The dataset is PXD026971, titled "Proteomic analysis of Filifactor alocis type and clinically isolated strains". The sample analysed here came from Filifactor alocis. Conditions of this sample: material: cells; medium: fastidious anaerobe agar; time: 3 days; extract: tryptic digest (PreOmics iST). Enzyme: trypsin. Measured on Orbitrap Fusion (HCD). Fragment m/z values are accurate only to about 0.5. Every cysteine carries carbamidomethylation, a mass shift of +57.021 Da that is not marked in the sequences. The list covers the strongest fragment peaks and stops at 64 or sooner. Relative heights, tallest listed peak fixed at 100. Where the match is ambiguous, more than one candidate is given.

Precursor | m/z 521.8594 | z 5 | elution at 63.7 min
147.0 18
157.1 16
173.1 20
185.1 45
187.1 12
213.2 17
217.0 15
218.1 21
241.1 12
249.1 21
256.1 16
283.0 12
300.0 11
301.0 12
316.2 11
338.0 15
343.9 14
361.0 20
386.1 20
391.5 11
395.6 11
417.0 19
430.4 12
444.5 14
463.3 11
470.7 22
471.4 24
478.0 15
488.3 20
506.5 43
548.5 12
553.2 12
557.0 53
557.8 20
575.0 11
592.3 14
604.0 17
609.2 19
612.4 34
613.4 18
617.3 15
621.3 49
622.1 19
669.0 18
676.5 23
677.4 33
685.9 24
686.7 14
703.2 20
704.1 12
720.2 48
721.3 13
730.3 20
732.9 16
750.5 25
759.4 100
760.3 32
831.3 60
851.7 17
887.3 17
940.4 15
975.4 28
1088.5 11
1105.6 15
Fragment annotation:
147.0  y1
218.1  y2
940.4  y8
470.7  y8 2+
557.0  y10 2+
621.3  y11 2+
685.9  y12 2+
759.4  y13 2+
851.7  y15 2+
478.0  b4
592.3  b5
720.2  b6
975.4  b9
488.3  b9 2+
1088.5  b10
612.4  y11-H2O 2+
703.2  b6-NH3
506.5  y13 3+ or y9 2+
887.3  b8-NH3 or y16 2+
704.1  b6-NH3 isotope
721.3  b6 isotope
Proposed sequence: KEGYNQIAAIFEETAGNEREHAK
Posterior probability: 0.99
Competing matches: none
PTMs: none; Bonds covered: 12 of 22; Protein's organism: Filifactor alocis; Precursor neutral mass: 2604.261 Da